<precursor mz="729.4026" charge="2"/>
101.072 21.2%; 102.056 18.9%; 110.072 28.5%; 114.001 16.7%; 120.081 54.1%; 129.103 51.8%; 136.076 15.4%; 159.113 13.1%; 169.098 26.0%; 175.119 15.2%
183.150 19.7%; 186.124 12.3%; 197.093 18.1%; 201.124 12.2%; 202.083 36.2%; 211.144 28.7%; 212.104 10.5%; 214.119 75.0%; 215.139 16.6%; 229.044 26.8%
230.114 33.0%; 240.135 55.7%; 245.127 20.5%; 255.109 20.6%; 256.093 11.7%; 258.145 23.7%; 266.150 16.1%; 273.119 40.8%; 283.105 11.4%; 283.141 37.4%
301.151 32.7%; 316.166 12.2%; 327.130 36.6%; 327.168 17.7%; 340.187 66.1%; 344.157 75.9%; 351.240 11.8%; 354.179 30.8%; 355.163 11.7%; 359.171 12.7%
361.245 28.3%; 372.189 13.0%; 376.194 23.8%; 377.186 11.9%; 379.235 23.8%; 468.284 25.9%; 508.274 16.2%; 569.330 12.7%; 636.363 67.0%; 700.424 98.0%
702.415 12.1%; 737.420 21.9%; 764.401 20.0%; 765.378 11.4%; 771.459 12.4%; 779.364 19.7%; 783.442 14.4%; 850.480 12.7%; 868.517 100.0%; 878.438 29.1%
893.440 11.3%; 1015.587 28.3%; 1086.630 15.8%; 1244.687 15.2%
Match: VNSAAFPAPIEKTI
ID confidence: 0.99
Competing matches: nothing close
PTMs: none; Monoisotopic mass: 1456.7926 Da; Matched intensity: 57%; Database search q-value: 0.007; Peptide ends: one end was not made by the enzyme
Fragment assignments: 361.245 y3, 700.424 y6, 771.459 y7, 868.517 y8, 1015.587 y9, 1086.630 y10, 1244.687 y12, 214.119 b2, 301.151 b3, 372.189 b4, 215.139 y2-18, 197.093 b2-17, 283.141 b3-18, 354.179 b4-18, 355.163 b4-17, 186.124 a2, 212.104 int. SAA-18, 230.114 int. SAA, 255.109 int. NSA-18, 266.150 int. PAP, 273.119 int. NSA, 316.166 int. AFP, 340.187 int. PIE, 344.157 int. NSAA, 377.186 int. SAAF, 379.235 int. PAPI, 468.284 int. PIEK, 508.274 int. PAPIE, 569.330 int. PIEKT, 102.056 immonium E, 120.081 immonium F

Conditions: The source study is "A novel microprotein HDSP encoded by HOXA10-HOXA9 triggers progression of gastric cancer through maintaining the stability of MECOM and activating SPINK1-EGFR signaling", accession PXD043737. Species sampled: Homo sapiens. Proteolytic enzyme: trypsin. Acquired on Q Exactive HF with HCD.